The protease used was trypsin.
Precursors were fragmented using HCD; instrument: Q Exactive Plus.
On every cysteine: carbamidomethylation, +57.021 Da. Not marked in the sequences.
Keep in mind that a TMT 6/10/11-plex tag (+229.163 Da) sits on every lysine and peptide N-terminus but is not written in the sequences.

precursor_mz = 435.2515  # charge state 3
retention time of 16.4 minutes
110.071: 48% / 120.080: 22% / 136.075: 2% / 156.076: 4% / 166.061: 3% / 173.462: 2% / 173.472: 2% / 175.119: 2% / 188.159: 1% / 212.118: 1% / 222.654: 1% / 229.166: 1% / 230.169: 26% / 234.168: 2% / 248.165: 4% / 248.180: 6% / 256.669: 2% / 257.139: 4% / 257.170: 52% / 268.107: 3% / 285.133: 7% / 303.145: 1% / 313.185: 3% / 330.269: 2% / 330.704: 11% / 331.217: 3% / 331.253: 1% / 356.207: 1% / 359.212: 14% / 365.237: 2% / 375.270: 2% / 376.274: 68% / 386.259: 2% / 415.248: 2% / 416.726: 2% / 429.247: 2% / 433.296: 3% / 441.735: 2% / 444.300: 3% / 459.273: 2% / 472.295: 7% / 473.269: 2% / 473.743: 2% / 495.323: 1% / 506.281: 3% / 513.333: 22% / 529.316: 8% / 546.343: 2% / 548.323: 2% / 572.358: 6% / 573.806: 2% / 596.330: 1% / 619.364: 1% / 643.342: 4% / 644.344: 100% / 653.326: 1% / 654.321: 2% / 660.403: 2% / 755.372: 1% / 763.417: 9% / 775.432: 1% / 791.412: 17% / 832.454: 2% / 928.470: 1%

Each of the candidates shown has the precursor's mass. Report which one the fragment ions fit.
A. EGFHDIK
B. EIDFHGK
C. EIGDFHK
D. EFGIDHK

EIGDFHK, choice C.

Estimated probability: 0.99
Fragment assignments:
* 376.274 = y1+
* 513.333 = y2+
* 257.170 = y2++
* 660.403 = y3+
* 330.704 = y3++
* 775.432 = y4+
* 832.454 = y5+
* 416.726 = y5++
* 473.269 = y6++
* 359.212 = b1+
* 472.295 = b2+
* 529.316 = b3+
* 644.344 = b4+
* 791.412 = b5+
* 928.470 = b6+
* 495.323 = y2-H2O+
* 331.217 = a1+
* 444.300 = a2+
* 763.417 = a5+
* 429.247 = p-H2O+++
* 257.139 = int. FH-CO
* 285.133 = int. FH
* 110.071 = H immonium
* 120.080 = F immonium
* 230.169 = cleaved tag